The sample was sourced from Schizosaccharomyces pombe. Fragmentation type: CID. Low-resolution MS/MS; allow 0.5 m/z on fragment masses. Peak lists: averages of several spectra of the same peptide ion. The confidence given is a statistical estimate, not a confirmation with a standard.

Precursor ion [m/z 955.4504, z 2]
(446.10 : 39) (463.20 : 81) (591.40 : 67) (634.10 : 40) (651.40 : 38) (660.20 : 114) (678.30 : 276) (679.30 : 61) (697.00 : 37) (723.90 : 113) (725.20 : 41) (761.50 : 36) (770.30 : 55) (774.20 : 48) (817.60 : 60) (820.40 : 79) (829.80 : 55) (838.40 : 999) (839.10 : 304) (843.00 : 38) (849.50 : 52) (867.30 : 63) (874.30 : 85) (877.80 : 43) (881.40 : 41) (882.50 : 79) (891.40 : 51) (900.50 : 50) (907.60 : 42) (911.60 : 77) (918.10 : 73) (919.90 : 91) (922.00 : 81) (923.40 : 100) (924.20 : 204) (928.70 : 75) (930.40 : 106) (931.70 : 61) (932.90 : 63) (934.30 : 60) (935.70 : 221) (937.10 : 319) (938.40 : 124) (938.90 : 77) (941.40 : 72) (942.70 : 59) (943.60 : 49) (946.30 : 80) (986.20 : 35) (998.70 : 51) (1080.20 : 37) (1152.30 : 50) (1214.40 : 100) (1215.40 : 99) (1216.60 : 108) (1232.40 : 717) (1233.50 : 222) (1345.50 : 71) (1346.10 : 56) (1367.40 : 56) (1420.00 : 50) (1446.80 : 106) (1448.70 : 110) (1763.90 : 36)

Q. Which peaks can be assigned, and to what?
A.
ion	m/z
y4	463.20
y10	1232.40
y11	1345.50
b6	678.30
b15	1763.90
y4-NH3	446.10
y10-H2O	1214.40
b6-H2O	660.20
y7 or b7	838.40
b6 iso1	679.30
y10 iso1	1233.50

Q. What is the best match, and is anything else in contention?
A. SFLC(+57.02)GIC(+57.02)PHDIFTNTK
Match probability: 99%

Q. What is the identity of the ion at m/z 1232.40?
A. m/z 1232.40 is identified as y10, representing the last 10 residues (CPHDIFTNTK), charge 1+.

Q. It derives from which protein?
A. U1 snRNP-associated protein usp106 (usp106, Q9USM4), residues 36 to 51.

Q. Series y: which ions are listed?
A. y4, y10 and y11.

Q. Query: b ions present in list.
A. b6 and b15.